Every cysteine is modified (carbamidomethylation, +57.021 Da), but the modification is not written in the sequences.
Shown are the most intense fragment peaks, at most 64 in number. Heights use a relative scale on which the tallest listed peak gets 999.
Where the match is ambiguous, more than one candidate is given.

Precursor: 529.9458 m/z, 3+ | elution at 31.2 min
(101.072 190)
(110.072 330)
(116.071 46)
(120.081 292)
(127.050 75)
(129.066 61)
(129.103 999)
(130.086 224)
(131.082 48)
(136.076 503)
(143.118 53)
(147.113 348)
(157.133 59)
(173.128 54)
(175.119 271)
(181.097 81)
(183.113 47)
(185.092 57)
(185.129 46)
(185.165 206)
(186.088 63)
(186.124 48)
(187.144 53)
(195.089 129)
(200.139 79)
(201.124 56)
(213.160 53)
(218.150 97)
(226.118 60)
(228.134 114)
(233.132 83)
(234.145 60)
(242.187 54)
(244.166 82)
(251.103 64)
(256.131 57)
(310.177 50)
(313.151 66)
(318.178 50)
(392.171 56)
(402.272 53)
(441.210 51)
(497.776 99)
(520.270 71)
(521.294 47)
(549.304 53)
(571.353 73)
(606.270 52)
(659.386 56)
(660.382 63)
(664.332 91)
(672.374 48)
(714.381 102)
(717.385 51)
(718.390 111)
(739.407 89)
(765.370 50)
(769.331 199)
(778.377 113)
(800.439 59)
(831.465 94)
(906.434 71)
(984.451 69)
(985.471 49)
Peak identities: y1 (147.11), y2 (218.15), y4 (402.27), y5 (549.30), y6 (664.33), y7 (778.38), y9 (906.43), b2 (242.19), b8 (739.41), y1-H2O (129.10), y1-NH3 (130.09), y2-H2O (200.14), y2-NH3 (201.12), y7-CH4SO (714.38), immonium Q (101.07)
Proposed peptide: KLPSAGQGANDM(ox)ALAK
Certainty: 0.99
Modified residues: oxidation on M12
Chemical formula: C66H114N20O23S
Calculated monoisotopic mass: 1586.8086 Da
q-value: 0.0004
Source protein: Cytospin-A (SPECC1L, Q69YQ0)
Order not shown by the fragments: K1-L2, P3-Q7, A13-L14

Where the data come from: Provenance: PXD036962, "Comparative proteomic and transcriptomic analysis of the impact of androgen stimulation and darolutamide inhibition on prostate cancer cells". Biological source: Homo sapiens. Protease: trypsin. Instrument and fragmentation method: Q Exactive Plus, HCD.